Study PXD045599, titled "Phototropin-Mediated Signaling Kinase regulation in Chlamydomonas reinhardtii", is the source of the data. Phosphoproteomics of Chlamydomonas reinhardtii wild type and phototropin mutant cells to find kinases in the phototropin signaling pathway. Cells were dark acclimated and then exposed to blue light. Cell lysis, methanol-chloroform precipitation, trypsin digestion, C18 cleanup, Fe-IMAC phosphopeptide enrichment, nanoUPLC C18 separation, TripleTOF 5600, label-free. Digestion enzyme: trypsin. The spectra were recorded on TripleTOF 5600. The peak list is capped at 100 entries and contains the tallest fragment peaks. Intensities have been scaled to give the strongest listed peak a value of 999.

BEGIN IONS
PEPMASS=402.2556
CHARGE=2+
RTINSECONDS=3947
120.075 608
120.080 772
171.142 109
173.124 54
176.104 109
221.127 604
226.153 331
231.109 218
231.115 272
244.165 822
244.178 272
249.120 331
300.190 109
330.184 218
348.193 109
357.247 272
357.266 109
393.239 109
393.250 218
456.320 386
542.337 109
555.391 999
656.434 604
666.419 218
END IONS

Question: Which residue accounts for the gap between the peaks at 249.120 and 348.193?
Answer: Delta = 99.073; match: valine (V) (residue mass 99.068).

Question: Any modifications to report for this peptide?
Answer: No, nothing to report.

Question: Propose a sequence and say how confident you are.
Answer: FTVVLPK
P(correct): 99%

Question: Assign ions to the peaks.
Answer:
mz,ion
120.080,imm. F
221.127,a2+
226.153,y2-H2O+
231.115,b2-H2O+
244.165,y2+
249.120,b2+
300.190,int. TVV
330.184,b3-H2O+
348.193,b3+
357.247,y3+
393.250,precursor-H2O++
456.320,y4+
542.337,b5-H2O+
555.391,y5+
656.434,y6+

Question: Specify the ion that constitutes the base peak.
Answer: m/z 555.391 is identified as y5+, representing the last 5 residues (VVLPK), charge 1+.

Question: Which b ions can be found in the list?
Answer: b2 and b3.

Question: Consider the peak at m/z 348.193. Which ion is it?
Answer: The peak at m/z 348.193 belongs to b3+, i.e. the first 3 residues (FTV), charge 1+.

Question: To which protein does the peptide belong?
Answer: Small ribosomal subunit protein uS2c (rps2-1, O47027), residues 191 to 197; the same sequence is also encoded elsewhere (other genes: 1).